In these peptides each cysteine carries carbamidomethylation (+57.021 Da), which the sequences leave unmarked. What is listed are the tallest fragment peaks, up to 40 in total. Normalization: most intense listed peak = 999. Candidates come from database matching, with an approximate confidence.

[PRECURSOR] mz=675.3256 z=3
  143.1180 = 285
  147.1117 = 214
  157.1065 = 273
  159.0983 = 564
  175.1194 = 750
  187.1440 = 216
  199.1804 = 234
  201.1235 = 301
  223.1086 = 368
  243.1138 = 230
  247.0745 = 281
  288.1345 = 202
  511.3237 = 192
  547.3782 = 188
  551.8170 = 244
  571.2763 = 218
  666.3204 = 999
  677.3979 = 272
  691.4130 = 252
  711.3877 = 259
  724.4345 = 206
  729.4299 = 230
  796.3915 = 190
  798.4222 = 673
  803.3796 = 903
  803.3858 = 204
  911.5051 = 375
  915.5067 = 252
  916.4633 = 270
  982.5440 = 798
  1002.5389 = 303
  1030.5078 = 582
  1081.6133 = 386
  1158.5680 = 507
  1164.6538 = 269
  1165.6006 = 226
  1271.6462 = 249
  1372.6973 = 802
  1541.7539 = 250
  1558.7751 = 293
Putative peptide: GGSYTWTLQNLHGATFDR (0.99)
Mods: none | Elemental formula: C90H130N26O28 | Theoretical neutral mass: 2022.9548 Da | Precursor error: +0.1 ppm | Protein match: Uncharacterized protein (PHYPA_020593, A0A2K1J7H6) | Protein positions: 504-521 | Residues whose order the peaks leave open: G1-T5, G13-D17
Fragment matches: 175.12 y1; 666.32 y6; 803.38 y7; 916.46 y8; 1030.51 y9; 1158.57 y10; 1271.65 y11; 1372.70 y12; 1558.78 y13; 157.11 y1-H2O; 571.28 y10-NH3²⁺; 1541.75 y13-NH3; 288.13 int. TW

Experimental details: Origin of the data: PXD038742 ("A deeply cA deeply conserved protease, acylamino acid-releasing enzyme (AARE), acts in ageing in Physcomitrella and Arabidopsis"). Conditions of this sample: organism: Physcomitrella patens. enzyme=trypsin. The experiment used Q Exactive as its mass spectrometer.